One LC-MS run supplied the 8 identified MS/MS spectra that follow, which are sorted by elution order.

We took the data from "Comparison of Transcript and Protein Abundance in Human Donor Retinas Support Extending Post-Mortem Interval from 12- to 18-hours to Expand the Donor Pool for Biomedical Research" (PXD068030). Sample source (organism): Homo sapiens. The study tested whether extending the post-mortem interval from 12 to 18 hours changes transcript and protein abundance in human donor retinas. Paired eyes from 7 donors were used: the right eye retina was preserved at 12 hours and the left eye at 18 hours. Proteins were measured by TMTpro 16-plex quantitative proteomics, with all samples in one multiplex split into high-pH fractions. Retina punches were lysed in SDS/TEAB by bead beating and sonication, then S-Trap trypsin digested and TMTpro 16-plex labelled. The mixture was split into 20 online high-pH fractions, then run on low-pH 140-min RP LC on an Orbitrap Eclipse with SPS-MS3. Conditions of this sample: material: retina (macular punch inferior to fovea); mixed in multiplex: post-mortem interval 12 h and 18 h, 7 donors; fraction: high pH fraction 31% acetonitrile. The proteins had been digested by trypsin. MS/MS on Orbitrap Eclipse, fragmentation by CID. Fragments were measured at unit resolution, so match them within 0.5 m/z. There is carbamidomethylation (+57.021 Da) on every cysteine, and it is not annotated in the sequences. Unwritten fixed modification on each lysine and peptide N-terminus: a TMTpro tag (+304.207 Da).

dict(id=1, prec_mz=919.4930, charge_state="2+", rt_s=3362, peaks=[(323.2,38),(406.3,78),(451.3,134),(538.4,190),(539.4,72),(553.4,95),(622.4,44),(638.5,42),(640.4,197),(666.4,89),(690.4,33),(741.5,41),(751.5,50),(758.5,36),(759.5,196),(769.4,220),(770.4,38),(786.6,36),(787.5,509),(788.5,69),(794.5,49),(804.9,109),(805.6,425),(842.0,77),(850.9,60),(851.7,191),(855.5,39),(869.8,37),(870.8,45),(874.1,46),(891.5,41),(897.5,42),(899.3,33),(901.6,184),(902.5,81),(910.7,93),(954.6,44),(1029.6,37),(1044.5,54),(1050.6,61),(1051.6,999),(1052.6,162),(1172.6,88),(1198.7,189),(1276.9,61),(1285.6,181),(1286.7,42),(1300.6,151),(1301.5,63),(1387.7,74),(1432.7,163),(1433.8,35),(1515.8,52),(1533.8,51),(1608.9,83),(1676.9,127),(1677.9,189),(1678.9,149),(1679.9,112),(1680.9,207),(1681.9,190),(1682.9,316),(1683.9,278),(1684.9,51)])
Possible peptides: {"TFSFPCQQSK": 0.99}
Explained intensity: 54%
Annotation:
1051.6  y6
787.5  b4
769.4  b4-H2O
640.4  b3
759.5  a4
538.4  y2
1198.7  y7
1285.6  y8
1432.7  y9
1052.6  y6 13C
1300.6  b8
451.3  y1
553.4  b2
910.7  precursor-H2O^2
666.4  y3
1172.6  b7
406.3  b1
1387.7  b9
539.4  y2 13C
788.5  b4 13C
1301.5  b8 13C
1044.5  b6
794.5  y4
954.6  y5
622.4  b3-H2O
1286.7  y8 13C
1433.8  y9 13C

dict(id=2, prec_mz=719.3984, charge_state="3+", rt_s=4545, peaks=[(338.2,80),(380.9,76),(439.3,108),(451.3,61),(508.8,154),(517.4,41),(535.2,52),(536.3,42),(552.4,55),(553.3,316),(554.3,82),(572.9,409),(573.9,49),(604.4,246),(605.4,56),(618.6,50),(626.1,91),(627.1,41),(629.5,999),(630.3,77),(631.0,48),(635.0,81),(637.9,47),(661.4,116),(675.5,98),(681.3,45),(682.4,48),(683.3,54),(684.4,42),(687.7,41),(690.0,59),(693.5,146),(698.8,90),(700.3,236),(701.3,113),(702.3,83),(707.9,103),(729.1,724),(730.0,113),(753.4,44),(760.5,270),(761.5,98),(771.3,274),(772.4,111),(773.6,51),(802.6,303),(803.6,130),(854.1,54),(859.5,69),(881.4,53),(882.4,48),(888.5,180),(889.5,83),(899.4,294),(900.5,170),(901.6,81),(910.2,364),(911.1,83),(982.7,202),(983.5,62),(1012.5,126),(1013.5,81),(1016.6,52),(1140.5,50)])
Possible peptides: {"SLVGVQQQLQAFNTYR": 0.99}
Explained intensity: 79%
Annotation:
629.5  b9^2
729.1  b11^2
572.9  b8^2
910.2  b14^2
553.3  y4
802.6  b12^2
899.4  y7
771.3  y6
760.5  b5
604.4  b3
700.3  y5
982.7  b15-H2O^2
888.5  b6
900.5  y7 13C
693.5  b10^2
1012.5  y8
661.4  b4
701.3  y5 13C
772.4  y6 13C
439.3  y3
761.5  b5 13C
698.8  y11^2
889.5  b6 13C
554.3  y4 13C
1013.5  y8 13C
635.0  y10^2
338.2  y2
859.5  b13^2
690.0  y11-H2O^2
605.4  b3 13C
683.3  y5-NH3
881.4  y7-H2O
535.2  y4-H2O
1016.6  b7
1140.5  y9
682.4  y5-H2O
753.4  y6-H2O

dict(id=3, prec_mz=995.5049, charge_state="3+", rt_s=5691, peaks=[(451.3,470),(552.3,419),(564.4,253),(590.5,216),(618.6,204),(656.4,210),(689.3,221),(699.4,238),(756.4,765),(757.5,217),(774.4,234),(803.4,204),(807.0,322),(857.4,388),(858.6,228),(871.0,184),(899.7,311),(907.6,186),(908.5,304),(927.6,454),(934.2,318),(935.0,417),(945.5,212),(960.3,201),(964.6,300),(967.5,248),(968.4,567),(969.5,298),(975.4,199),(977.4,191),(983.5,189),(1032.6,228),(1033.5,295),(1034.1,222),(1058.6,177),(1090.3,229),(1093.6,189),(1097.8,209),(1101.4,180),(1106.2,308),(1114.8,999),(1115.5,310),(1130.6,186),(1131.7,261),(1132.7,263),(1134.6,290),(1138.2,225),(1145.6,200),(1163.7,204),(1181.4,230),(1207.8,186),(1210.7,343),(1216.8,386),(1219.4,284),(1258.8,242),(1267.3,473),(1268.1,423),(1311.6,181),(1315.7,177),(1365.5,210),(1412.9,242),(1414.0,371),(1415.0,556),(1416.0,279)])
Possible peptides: {"WVSTSVESMDWDSAIQTGFTK picked at isotope +1": 0.90}
Explained intensity: 30%
Annotation:
1114.8  b17^2
756.4  y4
1267.3  b20^2
451.3  y1
552.3  y2
857.4  y5
1216.8  b19^2
807.0  b11^2
964.6  b6
699.4  y3
858.6  y5 13C
757.5  y4 13C
1093.6  b7
1311.6  b9

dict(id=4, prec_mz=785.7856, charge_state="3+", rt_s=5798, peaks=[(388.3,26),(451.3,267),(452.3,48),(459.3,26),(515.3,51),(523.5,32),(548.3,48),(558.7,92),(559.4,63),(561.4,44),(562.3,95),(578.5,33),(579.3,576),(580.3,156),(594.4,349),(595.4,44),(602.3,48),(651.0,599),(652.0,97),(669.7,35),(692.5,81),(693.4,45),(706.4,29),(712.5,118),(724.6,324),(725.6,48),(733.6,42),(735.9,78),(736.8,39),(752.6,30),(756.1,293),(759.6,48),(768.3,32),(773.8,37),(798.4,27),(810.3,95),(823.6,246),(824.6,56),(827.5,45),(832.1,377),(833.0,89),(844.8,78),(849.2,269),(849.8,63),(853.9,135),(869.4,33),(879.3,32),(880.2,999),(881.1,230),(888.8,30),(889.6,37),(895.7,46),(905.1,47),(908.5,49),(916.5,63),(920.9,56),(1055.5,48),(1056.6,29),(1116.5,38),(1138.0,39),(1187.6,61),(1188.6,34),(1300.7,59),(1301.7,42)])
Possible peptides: {"ISSNPELAAIFESIQK": 0.90}
Explained intensity: 65%
Annotation:
880.2  b14-H2O^2
651.0  b10^2
579.3  y2
832.1  b13^2
594.4  b9^2
724.6  b11^2
451.3  y1
823.6  b13-H2O^2
580.3  y2 13C
712.5  y10^2
562.3  y2-NH3
558.7  b8^2
692.5  y3
1187.6  b9
1300.7  b10
908.5  y5
452.3  y1 13C
1055.5  y6
693.4  y3 13C
561.4  y2-H2O
1301.7  b10 13C
1116.5  b8
1188.6  b9 13C
1056.6  y6 13C
706.4  b4

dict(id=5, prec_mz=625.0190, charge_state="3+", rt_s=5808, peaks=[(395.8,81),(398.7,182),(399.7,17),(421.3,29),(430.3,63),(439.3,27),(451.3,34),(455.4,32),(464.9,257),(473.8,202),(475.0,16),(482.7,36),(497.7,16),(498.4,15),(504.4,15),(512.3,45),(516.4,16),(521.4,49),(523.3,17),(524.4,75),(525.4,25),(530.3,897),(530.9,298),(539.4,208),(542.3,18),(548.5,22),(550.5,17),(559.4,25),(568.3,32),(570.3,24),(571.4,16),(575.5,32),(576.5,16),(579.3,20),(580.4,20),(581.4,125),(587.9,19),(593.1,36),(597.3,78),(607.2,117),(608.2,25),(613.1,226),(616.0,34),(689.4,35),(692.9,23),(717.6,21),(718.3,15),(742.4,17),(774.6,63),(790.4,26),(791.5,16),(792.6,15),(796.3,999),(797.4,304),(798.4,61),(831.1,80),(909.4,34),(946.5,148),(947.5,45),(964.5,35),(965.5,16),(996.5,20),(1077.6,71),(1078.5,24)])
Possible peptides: {"LTGLTSSIPEMILGH": 0.99}
Explained intensity: 64%
Annotation:
796.3  y7
530.3  b8-H2O^2
797.4  y7 13C
539.4  b8^2
473.8  b7-H2O^2
398.7  y7^2
946.5  b7-H2O
395.8  b5^2
831.1  b13^2
1077.6  b8
774.6  b12^2
947.5  b7-H2O 13C
593.1  y11^2
689.4  b4
964.5  b7
909.4  y8
455.4  y8^2
421.3  y4-H2O
439.3  y4
790.4  b5
1078.5  b8 13C
570.3  y5
791.5  b5 13C
965.5  b7 13C

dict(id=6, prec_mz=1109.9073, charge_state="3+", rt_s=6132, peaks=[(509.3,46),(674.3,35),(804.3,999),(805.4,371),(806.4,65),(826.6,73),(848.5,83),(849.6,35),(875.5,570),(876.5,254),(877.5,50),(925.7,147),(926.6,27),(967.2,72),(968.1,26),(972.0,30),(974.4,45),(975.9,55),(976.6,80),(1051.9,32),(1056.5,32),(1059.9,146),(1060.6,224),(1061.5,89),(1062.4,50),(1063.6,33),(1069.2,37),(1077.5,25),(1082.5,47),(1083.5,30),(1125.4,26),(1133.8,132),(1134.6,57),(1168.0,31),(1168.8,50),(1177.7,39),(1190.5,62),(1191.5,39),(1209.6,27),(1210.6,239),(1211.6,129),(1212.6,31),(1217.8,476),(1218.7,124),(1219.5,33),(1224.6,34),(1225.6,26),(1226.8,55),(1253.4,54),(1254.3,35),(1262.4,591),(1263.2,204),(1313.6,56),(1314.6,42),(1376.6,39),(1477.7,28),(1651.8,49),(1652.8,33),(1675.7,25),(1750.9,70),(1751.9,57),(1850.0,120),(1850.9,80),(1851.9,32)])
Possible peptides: {"GFPEISFQPSSAVVVTWESVAPYQGPSR picked at isotope +1": 0.99}
Explained intensity: 75%
Annotation:
804.3  y7
1262.4  b21^2
875.5  y8
1217.8  b20-H2O^2
805.4  y7 13C
876.5  y8 13C
1210.6  b8
925.7  b15^2
1059.9  b17-H2O^2
1133.8  b18^2
1211.6  b8 13C
1850.0  b15
1061.5  y10
848.5  b5
1850.9  b15 13C
1750.9  b14
1190.5  y11
1751.9  b14 13C
1226.8  b20^2
1062.4  y10 13C
1651.8  b13
1082.5  b7
509.3  b2
974.4  y9
1191.5  y11 13C
1376.6  y12
1069.2  b17^2
849.6  b5 13C
1652.8  b13 13C
1168.0  b19-H2O^2
1083.5  b7 13C
1477.7  y13
1675.7  y15

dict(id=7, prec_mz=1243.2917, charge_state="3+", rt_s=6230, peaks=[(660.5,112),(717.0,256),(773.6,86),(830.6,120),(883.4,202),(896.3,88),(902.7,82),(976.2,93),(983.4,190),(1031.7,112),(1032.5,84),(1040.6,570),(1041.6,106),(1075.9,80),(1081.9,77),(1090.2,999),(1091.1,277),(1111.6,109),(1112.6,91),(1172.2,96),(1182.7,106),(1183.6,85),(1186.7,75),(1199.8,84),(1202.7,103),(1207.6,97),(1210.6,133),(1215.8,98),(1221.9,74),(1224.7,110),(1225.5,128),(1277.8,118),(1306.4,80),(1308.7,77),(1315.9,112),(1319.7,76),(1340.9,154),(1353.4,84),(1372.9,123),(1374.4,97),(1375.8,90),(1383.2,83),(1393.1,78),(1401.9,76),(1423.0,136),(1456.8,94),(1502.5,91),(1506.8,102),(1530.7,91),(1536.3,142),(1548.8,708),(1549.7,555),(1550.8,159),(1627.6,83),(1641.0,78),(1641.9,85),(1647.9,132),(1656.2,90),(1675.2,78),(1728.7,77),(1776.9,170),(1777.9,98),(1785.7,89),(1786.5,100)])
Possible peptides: {"VFGCDLGEHLLNSGFEVPQVLQSCTAFIER picked at isotope +1": 0.99}
Explained intensity: 59%
Annotation:
1090.2  b17^2
1548.8  y13
1040.6  b16^2
1549.7  y13 13C
717.0  b10^2
883.4  b5
983.4  y8
1776.9  y15 or b29^2
1423.0  y25^2
1647.9  y14
1372.9  b22^2
830.6  b12^2
660.5  b9^2
1224.7  y10
1111.6  y9
1182.7  b8
1202.7  b19^2
1207.6  y10-NH3
976.2  b15^2
1112.6  y9 13C
896.3  y7
773.6  b11^2
1183.6  b8 13C
902.7  b14^2
1308.7  b21^2
1319.7  b9

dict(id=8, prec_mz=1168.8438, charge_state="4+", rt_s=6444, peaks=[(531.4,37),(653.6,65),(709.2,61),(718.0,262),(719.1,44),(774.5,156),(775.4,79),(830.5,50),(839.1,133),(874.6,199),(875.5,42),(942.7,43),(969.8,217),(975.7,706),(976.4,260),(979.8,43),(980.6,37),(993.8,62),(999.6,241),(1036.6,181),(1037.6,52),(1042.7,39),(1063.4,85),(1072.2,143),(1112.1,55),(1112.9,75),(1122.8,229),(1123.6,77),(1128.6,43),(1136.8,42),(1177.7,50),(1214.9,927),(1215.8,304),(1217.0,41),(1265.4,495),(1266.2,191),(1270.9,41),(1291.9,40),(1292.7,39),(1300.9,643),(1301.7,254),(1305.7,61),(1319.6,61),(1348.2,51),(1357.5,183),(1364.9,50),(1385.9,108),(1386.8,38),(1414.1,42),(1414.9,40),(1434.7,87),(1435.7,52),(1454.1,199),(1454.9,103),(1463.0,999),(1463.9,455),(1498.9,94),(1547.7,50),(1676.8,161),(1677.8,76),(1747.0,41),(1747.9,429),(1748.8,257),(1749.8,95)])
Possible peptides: {"LLDQCENQELEAPGGIATPPVYGQLLALYLLHNDM[+15.9949]NNAR picked at isotope +1": 0.85}
Explained intensity: 63%
Annotation:
1463.0  y27^2
1214.9  y21^2
975.7  y27^3
1300.9  y23^2
1265.4  y22^2
1747.9  b12 or y32^2
718.0  b9^2
999.6  y28^3
1122.8  b18^2
874.6  b12^2
1357.5  y24^2
1676.8  b11
774.5  b4
1072.2  b17^2
839.1  b11^2
1385.9  y25^2
1434.7  b9
1063.4  b6
775.4  b4 13C
1677.8  b11 13C
1305.7  b8
1435.7  b9 13C
1348.2  y24-H2O^2
1547.7  b10
1177.7  b7
531.4  b2